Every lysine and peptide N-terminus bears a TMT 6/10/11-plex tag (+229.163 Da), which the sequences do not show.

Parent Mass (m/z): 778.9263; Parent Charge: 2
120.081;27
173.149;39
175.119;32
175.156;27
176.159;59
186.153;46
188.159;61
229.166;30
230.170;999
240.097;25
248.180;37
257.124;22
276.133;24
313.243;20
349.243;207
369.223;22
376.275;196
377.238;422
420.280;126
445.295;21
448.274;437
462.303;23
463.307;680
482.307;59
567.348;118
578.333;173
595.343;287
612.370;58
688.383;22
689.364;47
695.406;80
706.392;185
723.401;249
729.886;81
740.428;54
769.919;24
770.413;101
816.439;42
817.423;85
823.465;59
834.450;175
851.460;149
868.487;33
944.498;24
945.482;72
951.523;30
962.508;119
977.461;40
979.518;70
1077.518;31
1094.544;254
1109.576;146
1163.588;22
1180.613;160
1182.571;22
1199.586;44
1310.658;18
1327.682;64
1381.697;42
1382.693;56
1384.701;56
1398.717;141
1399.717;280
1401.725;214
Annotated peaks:
y1 +K	376.275
y2 +S	463.307
y3 +D	578.333
y4 +Q	706.392
y5 +Q	834.450
y6 +Q	962.508
y7 +F	1109.576
y8 +A	1180.613
b1 +F	377.238
b2 +A	448.274
b3 +F	595.343
b4 +Q	723.401
b5 +Q	851.460
b6 +Q	979.518
b7 +D	1094.544
y2-H2O	445.295
y4-H2O	688.383
y4-NH3	689.364
y5-H2O	816.439
y5-NH3	817.423
y6-H2O	944.498
y6-NH3	945.482
b7-NH3	1077.518
a1	349.243
a2	420.280
a3	567.348
a4	695.406
a5	823.465
a6	951.523
p-H2O²⁺	769.919
p-NH3²⁺	770.413
internal QQ	257.124
internal FQ	276.133
imm(F)	120.081
intact tag	230.170
Rank 1: FAFQQQDSK, 0.99
Modified residues: only the fixed ones
Theoretical neutral mass: 1555.8400 Da
Cleavages seen: 8 of 8
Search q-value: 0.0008
Measured neutral mass: 1555.838 Da
Residues whose order the peaks leave open: none

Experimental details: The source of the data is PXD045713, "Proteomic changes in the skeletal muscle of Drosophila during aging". The sample was obtained from Drosophila melanogaster. Protein cleavage by trypsin. Setup: Orbitrap Fusion, HCD.